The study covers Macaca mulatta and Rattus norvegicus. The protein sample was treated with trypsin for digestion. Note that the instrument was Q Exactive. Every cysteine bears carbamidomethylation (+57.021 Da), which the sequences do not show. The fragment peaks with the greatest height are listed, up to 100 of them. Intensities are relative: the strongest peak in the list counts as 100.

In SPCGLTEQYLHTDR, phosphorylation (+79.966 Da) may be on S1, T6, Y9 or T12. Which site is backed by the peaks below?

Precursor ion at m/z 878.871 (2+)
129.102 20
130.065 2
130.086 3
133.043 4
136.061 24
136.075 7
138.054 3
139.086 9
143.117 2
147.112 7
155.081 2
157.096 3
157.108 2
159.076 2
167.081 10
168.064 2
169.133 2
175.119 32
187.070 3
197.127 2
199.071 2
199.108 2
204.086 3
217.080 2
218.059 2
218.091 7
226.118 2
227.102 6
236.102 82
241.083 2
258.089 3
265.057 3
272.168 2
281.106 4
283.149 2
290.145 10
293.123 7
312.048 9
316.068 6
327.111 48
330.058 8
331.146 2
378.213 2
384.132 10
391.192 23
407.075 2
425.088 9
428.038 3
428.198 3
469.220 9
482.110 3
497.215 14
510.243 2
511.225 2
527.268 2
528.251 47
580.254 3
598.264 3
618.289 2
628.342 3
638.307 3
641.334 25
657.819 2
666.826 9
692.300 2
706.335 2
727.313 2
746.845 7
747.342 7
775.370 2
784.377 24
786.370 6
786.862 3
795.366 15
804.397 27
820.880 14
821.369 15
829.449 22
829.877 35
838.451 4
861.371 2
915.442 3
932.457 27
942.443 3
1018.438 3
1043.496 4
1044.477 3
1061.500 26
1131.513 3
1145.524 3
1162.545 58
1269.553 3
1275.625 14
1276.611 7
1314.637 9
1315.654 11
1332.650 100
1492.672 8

The modification is on S1: S(ph)PCGLTEQYLHTDR. y13 2+ at 795.366, y9 at 1162.545 and y11 at 1332.650: consistent with S1, not with T6. A fit to y7 at 932.457, y9 at 1162.545 and y11 at 1332.650 is obtained with S1 and not with Y9. S1 fits y4 at 528.251, y9 at 1162.545 and y11 at 1332.650; the alternative, T12, fails to.

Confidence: 0.99
Fragment matches: y11 1332.650; y9 1162.545; b3-H3PO4 327.111; y4 528.251; parent-H3PO4 2+ 829.877; y1 175.119; y7 932.457; y6 804.397; y8 1061.500; y5 641.334; y3 391.192; y13 2+ 795.366; y10 1275.625; b5-H3PO4 497.215; y2 290.145; b4-H3PO4 384.132; b2-H3PO4 167.081; y11-H2O 1314.637; b3 425.088; y11 2+ 666.826; y12 1492.672; y12 2+ 13C 747.342; y12 2+ 746.845; immonium Y 136.075; y13-H2O 2+ 786.370; immonium C(cam) 133.043; y8-H2O 1043.496; int(PC) 258.089; y8-NH3 1044.477; b10-H3PO4 1131.513; y9-NH3 1145.524; b4 482.110; b2 265.057; b6-H3PO4 598.264; int(PCGL) 428.198; y13-NH3 2+ 786.862; b3-H2O 407.075; int(TD) 217.080; y11-H2O 2+ 657.819; int(CG) 218.059; y4-H2O 510.243; int(TD-H2O) 199.071; y4-NH3 511.225; y1-H2O 157.108